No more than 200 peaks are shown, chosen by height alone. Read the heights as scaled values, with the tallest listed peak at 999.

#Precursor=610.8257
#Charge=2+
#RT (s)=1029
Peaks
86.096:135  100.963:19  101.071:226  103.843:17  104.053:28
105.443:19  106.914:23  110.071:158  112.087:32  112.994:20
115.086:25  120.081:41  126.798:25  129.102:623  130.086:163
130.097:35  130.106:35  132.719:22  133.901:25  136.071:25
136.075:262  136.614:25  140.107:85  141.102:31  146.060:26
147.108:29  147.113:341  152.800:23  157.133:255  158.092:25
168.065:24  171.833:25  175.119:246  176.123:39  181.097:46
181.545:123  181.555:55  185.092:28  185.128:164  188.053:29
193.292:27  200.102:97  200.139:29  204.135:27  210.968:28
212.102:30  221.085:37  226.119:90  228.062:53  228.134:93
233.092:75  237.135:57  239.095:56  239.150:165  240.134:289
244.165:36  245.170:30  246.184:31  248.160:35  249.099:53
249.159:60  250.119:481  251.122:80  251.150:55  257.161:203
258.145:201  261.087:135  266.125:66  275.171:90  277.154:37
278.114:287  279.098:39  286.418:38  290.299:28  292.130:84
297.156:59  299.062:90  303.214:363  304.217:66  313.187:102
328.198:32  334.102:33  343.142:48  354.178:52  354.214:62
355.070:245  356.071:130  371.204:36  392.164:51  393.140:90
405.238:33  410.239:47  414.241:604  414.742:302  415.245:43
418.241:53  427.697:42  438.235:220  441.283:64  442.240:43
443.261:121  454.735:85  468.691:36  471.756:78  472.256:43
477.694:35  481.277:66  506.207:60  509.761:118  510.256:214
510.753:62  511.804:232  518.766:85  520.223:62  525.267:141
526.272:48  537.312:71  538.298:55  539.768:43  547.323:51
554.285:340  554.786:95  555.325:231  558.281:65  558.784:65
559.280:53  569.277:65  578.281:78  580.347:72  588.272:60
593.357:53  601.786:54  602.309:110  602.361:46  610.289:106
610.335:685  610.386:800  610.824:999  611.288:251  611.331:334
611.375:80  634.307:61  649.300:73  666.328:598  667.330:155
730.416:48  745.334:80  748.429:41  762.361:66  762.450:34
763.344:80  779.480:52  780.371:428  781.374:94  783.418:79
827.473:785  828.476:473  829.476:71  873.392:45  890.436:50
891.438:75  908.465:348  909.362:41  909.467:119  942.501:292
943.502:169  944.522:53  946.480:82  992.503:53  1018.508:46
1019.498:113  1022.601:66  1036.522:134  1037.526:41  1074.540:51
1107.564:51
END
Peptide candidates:
  LAQKNPMYQK: 99%
Modifications: none; Calculated mass: 1219.6383 Da; Cleavages seen: 9 of 9; Residues the ladder does not order: none
Ions assigned: imm L/I at 86.096; imm Q at 101.071; imm M at 104.053; y(1)-18 at 129.102; y(1)-17 at 130.086; y(1)-18 13C at 130.106; imm Y at 136.075; y(1) at 147.113; a(2) at 157.133; b(2) at 185.128; y(2)-18 at 257.161; y(2)-17 at 258.145; y(2) at 275.171; b(3) at 313.187; internal-AQK at 328.198; internal-NPM at 343.142; internal-QKN at 371.204; internal-PMY at 392.164; y(3) at 438.235; b(4) at 441.283; internal-AQKN at 442.240; y(7)(2+) at 454.735; internal-NPMY at 506.207; y(8)-17(2+) at 510.256; y(8)-17(2+) 13C at 510.753; y(8)(2+) at 518.766; internal-PMYQ at 520.223; b(5)-18 at 537.312; b(5)-17 at 538.298; y(9)(2+) at 554.285; y(9)(2+) 13C at 554.786; b(5) at 555.325; y(4) at 569.277; parent-17(2+) at 602.309; parent(2+) at 610.824; parent(2+) 13C at 611.331; y(5)-17 at 649.300; y(5) at 666.328; y(5) 13C at 667.330; y(6)-17 at 763.344; y(6) at 780.371; y(6) 13C at 781.374; b(7) at 783.418; y(7)-17 at 891.438; y(7) at 908.465; y(7) 13C at 909.467; b(8) at 946.480; y(8)-17 at 1019.498; y(8) at 1036.522; y(8) 13C at 1037.526; b(9) at 1074.540; y(9) at 1107.564

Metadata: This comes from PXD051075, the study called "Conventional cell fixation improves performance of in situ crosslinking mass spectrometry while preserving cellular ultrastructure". Organisms in this study: Escherichia coli and Homo sapiens. The sample: strain: A549; material: cells; treatment: no fixation; dose: 1 mM labeling reagent; time: 30 min labeling; medium: Ham's F-12K with 10% FBS. Protease for the digest: trypsin. The peptide ions were fragmented by HCD; the mass spectrometer was Orbitrap Eclipse.